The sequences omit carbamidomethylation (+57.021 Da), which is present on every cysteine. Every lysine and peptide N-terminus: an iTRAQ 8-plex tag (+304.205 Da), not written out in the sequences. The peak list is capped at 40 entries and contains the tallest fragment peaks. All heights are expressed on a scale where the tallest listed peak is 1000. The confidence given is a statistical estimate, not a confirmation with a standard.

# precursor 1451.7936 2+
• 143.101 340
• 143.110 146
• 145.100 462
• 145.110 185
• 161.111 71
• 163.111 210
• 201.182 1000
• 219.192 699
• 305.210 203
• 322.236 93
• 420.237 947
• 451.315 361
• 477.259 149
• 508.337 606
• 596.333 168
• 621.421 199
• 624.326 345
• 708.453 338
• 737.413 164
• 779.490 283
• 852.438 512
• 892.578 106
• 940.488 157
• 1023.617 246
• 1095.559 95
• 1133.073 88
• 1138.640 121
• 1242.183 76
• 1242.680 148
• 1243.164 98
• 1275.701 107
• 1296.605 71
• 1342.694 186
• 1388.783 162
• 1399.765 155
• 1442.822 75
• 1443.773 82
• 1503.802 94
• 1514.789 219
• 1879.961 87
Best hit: DGFIDKDDLHDMLASLGK
Estimated confidence: 99%
Other possibilities: n/a
Modified residues: only the fixed ones; Chemical formula: C107[13C]21H208N31[15N]3O39S; Error: +1.8 ppm; Share of listed intensity explained: 61%; Cleavages seen: 16 of 17; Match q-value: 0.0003; Protein: Putative myosin regulatory light chain 2 smooth muscle (C7M84_016912, A0A423SLL0); Location: 46-63; Measured neutral mass: 2901.573 Da; Residues whose order the peaks leave open: K6-D7
Assigned peaks: 305.21 is whole tag, 420.24 is b1, 451.32 is y1, 477.26 is b2, 508.34 is y2, 596.33 is a3, 621.42 is y3, 624.33 is b3, 708.45 is y4, 737.41 is b4, 779.49 is y5, 852.44 is b5, 892.58 is y6, 940.49 is b11^2+, 1023.62 is y7, 1133.07 is b15-NH3^2+, 1138.64 is y8, 1242.18 is y17^2+, 1242.68 is y17^2+ M+1, 1275.70 is y9, 1388.78 is y10, 1399.77 is b7, 1503.80 is y11, 1514.79 is b8, 1879.96 is b11

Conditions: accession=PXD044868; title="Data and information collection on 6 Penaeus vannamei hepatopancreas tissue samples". Material from Penaeus vannamei was analysed. Sample details: material: hepatopancreas; treatment: white spot syndrome virus infection; time: 12 h post infection. Digest: trypsin. Measured on Q Exactive HF.